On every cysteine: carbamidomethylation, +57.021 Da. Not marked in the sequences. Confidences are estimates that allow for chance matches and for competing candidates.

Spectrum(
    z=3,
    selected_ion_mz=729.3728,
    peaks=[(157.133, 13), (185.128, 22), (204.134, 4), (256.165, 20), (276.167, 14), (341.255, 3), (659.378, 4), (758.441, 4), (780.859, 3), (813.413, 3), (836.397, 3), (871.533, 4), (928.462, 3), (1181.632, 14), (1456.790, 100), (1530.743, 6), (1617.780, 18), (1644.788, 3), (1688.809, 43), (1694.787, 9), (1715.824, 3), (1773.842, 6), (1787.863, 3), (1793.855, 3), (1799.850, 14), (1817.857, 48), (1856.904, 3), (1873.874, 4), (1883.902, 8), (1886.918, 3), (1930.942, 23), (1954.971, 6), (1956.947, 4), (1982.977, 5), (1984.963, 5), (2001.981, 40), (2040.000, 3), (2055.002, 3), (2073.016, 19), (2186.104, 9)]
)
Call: no peptide assigned
Observed mass: 2185.097 Da

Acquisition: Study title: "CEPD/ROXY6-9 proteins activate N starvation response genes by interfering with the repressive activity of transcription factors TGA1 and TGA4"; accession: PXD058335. The sample was sourced from Arabidopsis thaliana. The sample: strain: Col-0; material: root; treatment: biotin 150 µM, 1 h; extract: streptavidin pull-down of biotinylated proteins. enzyme=trypsin. These spectra were measured on Q Exactive HF. The software merged each recognised isotope cluster into one peak at charge 1.